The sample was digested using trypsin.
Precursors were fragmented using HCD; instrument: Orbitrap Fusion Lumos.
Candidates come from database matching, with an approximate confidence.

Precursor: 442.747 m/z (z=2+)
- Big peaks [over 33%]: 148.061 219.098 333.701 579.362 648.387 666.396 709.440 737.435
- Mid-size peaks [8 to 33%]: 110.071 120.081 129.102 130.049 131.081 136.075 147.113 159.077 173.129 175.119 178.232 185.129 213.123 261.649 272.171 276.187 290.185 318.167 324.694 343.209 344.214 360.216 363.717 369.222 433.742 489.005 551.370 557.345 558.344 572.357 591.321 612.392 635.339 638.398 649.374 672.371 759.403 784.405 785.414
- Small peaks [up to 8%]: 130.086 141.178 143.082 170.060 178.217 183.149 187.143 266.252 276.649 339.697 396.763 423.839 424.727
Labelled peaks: y1 +E (148.061); y2 +A (219.098); y6 (672.371); y7 +S (759.403); b2 +[+26.0157]-VS (213.123); b3 +R (369.222); b5 +PL (579.362); b5++ (290.185); b6 +S (666.396); b6++ (333.701); b7 +A (737.435); y1-H2O (130.049); b6-H2O (648.387); b6-NH3 (649.374); b6-H2O++ (324.694); b7-H2O++ (360.216); a2 (185.129); a5 (551.370); a6 (638.398); a7 (709.440); precursor-H2O++ (433.742); int(SA-CO) (131.081); int(SA) (159.077)
Sequences that fit:
1) [+26.0157]-VSRPLSAE (75%)
Observed mass: 883.479 Da